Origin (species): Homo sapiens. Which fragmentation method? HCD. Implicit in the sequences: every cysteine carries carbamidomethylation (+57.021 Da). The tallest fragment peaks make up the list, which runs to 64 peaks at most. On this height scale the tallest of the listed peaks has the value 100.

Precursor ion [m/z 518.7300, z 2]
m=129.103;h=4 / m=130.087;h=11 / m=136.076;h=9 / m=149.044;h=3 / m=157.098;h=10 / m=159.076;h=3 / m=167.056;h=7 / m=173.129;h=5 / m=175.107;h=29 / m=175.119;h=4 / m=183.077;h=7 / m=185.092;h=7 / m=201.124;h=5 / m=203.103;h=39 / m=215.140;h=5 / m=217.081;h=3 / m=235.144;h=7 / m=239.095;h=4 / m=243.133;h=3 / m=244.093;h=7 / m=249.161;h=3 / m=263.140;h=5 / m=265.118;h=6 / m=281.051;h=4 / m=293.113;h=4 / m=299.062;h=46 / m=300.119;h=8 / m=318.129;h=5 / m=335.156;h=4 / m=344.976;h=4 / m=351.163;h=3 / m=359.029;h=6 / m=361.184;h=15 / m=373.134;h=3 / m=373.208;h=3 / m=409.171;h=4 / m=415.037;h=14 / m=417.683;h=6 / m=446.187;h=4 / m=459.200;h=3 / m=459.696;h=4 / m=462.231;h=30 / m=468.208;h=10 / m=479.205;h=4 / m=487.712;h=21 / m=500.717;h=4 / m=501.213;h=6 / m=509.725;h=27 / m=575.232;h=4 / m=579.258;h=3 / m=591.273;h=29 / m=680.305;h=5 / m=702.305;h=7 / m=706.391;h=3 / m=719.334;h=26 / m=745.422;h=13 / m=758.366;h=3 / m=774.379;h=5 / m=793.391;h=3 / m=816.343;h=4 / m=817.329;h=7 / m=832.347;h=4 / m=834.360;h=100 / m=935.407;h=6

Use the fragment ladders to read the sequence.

The precursor m/z of 518.7300 at charge 2+ translates to a neutral mass of 1035.445 Da.

The y series goes from the C-terminus, and its starting value is water plus a proton (19.018):
y1 175.119: +156.101 = R
y(n) 361.184: +186.065 = perhaps W, or A + D, or E + G (order unknown)
y(n) 462.231: +101.047 = T
y(n) 591.273: +129.042 = E
y(n) 719.334: +128.061 = Q
y(n) 834.360: +115.026 = D
y(n) 935.407: +101.047 = T
Spacing between the final y ion and MH+: 101.05 = T

b ladder from the N-terminus, baseline proton = 1.007:
b2 203.103: +202.096 = perhaps A + M, or T + T (order unknown)
b3 318.129: +115.026 = D
b4 446.187: +128.058 = Q
b5 575.232: +129.045 = E

So far the sequence reads TTDQET[186.065]R, with masses in place of the unread parts.

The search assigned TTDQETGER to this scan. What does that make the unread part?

186.065: GE, 186.064 by calculation
Peptide mass: 1035.447 Da (calculated).

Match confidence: high
Fragment assignments:
- internal TG, 159.076
- a2, 175.107
- y1, 175.119
- b2-18, 185.092
- b2, 203.103
- internal TD, 217.081
- internal DQ, 244.093
- b3-18, 300.119
- b3, 318.129
- y6-18^2+, 351.163
- y3, 361.184
- internal DQE, 373.134
- y7-17^2+, 409.171
- y7^2+, 417.683
- b4, 446.187
- y8-18^2+, 459.200
- y8-17^2+, 459.696
- y4, 462.231
- y8^2+, 468.208
- parent-18^2+, 509.725
- b5, 575.232
- y5, 591.273
- y6-17, 702.305
- y6, 719.334
- y7-18, 816.343
- y7-17, 817.329
- y7, 834.360
- y8, 935.407